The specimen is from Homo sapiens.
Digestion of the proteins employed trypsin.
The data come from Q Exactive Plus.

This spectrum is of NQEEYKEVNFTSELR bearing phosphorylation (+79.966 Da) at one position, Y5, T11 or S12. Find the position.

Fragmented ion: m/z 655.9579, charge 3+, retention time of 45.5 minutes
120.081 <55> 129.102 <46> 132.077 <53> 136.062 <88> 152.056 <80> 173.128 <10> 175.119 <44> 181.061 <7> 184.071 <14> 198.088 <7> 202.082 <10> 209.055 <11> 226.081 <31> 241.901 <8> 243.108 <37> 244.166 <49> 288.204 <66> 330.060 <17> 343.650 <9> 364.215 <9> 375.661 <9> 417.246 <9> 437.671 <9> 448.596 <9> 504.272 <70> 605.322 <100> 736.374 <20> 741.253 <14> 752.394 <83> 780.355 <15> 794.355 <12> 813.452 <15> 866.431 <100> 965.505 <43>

The peptide is NQEEY[Phospho]KEVNFTSELR, with the modification on Y5. Agreement with y5 at 605.322, y6 at 752.394 and y7 at 866.431 is found for Y5 but not for T11. Putting the modification on Y5 matches y5 at 605.322, y6 at 752.394 and y7 at 866.431; putting it on S12 does not.

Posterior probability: 0.99
Explained peaks: 605.322 -> y5, 866.431 -> y7, 752.394 -> y6, 504.272 -> y4, 288.204 -> y2, 120.081 -> immonium F, 175.119 -> y1, 965.505 -> y8, 243.108 -> b2, 226.081 -> b2-17, 417.246 -> y3